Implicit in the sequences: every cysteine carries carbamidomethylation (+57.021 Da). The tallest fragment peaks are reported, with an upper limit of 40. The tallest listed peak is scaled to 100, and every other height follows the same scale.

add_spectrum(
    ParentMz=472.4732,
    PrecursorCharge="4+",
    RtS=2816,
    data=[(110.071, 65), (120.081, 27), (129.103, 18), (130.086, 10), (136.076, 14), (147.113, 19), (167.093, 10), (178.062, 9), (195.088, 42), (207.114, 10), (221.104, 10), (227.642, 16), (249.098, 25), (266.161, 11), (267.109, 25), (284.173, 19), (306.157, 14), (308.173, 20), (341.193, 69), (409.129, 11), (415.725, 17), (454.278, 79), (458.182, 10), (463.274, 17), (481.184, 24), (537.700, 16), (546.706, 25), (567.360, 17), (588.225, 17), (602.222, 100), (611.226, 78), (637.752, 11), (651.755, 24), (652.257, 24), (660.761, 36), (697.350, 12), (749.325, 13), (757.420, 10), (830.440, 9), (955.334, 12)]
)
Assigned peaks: {"602.222": "b9-H2O^2+", "454.278": "y4", "611.226": "b9^2+", "341.193": "y3", "110.071": "imm H", "195.088": "internal GH", "660.761": "b10^2+", "120.081": "imm F", "249.098": "b2-H2O", "267.109": "b2", "546.706": "b8^2+", "652.257": "b10-H2O^2+ isotope", "651.755": "b10-H2O^2+", "481.184": "b7^2+", "308.173": "internal LGH", "147.113": "y1", "284.173": "y2", "129.103": "y1-H2O", "567.360": "y5", "227.642": "y4^2+", "537.700": "b8-H2O^2+", "136.076": "imm Y", "266.161": "y2-H2O", "409.129": "b3-H2O", "130.086": "y1-NH3", "167.093": "internal GH-CO"}
Top candidate: EHCYSFHMEVLLGHK
ID confidence: 99%
PTMs: only the fixed ones; Calculated mass: 1885.8604 Da; Explained intensity: 83%; From protein: C-type mannose receptor 2 (Mrc2, Q64449); Species: Mus musculus; Observed mass: 1885.864 Da

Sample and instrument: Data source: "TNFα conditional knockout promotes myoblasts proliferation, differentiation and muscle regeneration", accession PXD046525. This sample is of Mus musculus origin. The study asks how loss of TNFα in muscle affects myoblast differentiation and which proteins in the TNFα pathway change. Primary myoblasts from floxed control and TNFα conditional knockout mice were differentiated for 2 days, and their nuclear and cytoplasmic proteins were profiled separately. Nuclear/cytoplasmic protein kit extraction, sonication, acetone precipitation, trypsin digestion, DTT/IAA; nanoLC (EASY-nLC 1200, 25 cm C18, 90 min gradient) on Orbitrap Exploris 480 with FAIMS (-45/-65 V), DDA top-25 HCD. Conditions of this sample: material: primary myoblasts; genotype: floxed control (Tnf flox); time: 2 days differentiation; extract: cytoplasmic protein fraction. Proteolysis: trypsin. Mass spectrometer: Orbitrap Exploris 480. Fragmentation method: HCD.